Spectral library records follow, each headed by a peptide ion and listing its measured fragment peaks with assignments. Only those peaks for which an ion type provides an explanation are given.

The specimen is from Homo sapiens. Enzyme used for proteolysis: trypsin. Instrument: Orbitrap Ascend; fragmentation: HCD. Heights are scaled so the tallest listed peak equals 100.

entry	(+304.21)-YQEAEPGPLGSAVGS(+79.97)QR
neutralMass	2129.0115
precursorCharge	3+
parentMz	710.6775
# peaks
155.0813 = 21 int(PG)
173.0919 = 4 int(EA-CO)
175.1187 = 8 y1
183.1490 = 21 int(PL-CO)
201.0869 = 6 int(EA)
211.1438 = 3 int(PL)
252.1339 = 8 int(PGP)
268.1649 = 6 int(GPL)
303.1771 = 14 y2
305.2137 = 4 tag ion
365.2180 = 8 int(PGPL)
372.1980 = 3 y3-H3PO4
422.2395 = 6 int(PGPLG)
429.2200 = 23 y4-H3PO4
440.2820 = 4 a1
468.2781 = 28 b1
477.2610 = 13 y10-H3PO4++
505.7727 = 4 y11-H3PO4++
526.2504 = 5 y10++
527.1968 = 4 y4
528.2883 = 16 y5-H3PO4
554.2985 = 41 y12-H3PO4++
568.3422 = 3 a2
596.3362 = 28 b2
599.3254 = 13 y6-H3PO4
603.2867 = 10 y12++
626.2648 = 4 y5
686.3574 = 19 y7-H3PO4
697.3831 = 6 a3
725.3780 = 50 b3
743.3787 = 62 y8-H3PO4
768.4225 = 4 a4
784.3347 = 5 y7
796.4155 = 41 b4
841.3546 = 14 y8
856.4619 = 11 y9-H3PO4
897.4626 = 17 a5
907.4446 = 3 b5-H2O
925.4578 = 100 b5
953.5148 = 19 y10-H3PO4
1010.5360 = 16 y11-H3PO4
1051.4874 = 3 y10
1061.5198 = 4 b7-H2O
1079.5310 = 9 b7
1107.5890 = 33 y12-H3PO4
1205.5663 = 7 y12
Confidence: 99%

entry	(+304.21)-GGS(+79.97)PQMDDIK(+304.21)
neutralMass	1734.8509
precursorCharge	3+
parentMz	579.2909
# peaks
226.1180 = 7 int(PQ)
231.0607 = 2 int(DD)
247.0740 = 6 int(MD)
282.7059 = 2 y2++
305.2136 = 5 tag ion
362.1008 = 14 int(MDD)
362.2351 = 7 b1
419.2561 = 4 b2
451.3194 = 100 y1
488.2782 = 36 b3-H3PO4
564.4037 = 33 y2
585.3316 = 17 b4-H3PO4
586.2550 = 5 b3
587.2127 = 2 int(PQMDD)
679.4304 = 31 y3
713.3893 = 28 b5-H3PO4
776.4469 = 6 y4-H2O
783.3714 = 3 a5
794.4572 = 46 y4
811.3663 = 20 b5
907.4858 = 3 y5-H2O
925.4975 = 22 y5
1074.4827 = 7 b8-H3PO4
1172.4596 = 5 b8
Confidence: 99%